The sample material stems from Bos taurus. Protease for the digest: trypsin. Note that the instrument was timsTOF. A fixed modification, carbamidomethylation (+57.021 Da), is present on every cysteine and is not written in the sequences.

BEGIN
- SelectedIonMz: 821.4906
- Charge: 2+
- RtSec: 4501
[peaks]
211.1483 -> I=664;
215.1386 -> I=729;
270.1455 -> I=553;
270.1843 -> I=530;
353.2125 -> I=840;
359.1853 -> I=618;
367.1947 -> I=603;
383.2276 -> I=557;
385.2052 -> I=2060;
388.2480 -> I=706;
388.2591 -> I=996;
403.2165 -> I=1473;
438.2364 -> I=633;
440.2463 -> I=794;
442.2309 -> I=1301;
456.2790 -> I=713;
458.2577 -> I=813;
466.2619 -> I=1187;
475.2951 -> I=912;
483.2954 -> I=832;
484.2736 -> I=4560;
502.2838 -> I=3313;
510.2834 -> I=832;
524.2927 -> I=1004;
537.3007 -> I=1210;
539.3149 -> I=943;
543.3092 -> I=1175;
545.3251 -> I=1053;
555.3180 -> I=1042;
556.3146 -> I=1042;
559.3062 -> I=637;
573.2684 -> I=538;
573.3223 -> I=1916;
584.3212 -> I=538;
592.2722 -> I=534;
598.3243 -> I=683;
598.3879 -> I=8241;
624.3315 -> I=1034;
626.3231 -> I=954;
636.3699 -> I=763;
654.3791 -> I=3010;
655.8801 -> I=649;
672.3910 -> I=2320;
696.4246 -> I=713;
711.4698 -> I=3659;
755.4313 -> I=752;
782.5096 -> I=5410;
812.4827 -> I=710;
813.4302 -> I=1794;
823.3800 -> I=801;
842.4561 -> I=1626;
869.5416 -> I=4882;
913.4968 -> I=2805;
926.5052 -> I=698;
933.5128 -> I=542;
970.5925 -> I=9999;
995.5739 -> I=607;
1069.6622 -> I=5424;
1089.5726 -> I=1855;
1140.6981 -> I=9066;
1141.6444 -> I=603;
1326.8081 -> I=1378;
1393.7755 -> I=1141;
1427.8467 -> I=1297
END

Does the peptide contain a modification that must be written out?
No, none to report.

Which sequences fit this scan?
{"TITSVAVTSALPIIQK": 0.99}

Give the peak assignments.
  215.1386 b2
  385.2052 b4-H2O
  388.2591 y3
  403.2165 b4
  484.2736 b5-H2O
  502.2838 b5
  545.3251 a6
  555.3180 b6-H2O
  573.3223 b6
  598.3879 y5
  654.3791 b7-H2O
  672.3910 b7
  711.4698 y6
  755.4313 b8-H2O
  782.5096 y7
  812.4827 precursor-H2O++
  842.4561 b9-H2O
  869.5416 y8
  913.4968 b10-H2O
  970.5925 y9
  1069.6622 y10
  1140.6981 y11
  1141.6444 b12
  1326.8081 y13
  1427.8467 y14